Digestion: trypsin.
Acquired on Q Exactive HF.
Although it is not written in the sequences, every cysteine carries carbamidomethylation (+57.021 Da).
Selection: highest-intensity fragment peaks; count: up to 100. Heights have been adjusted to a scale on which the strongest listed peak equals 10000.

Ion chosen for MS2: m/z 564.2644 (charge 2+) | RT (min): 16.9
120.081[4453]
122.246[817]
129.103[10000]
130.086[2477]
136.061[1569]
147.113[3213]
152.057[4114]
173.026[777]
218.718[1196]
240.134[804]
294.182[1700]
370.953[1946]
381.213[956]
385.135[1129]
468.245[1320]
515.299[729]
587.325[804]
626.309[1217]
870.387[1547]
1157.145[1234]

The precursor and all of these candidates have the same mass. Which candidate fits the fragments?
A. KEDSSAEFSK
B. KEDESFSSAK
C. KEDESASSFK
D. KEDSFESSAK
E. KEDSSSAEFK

C - KEDESASSFK.

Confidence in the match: 99%
Fragment ions:
120.081 → imm F
129.103 → y1-H2O
130.086 → y1-NH3
147.113 → y1
240.134 → b2-H2O
294.182 → y2
381.213 → y3
468.245 → y4
626.309 → y6
870.387 → y8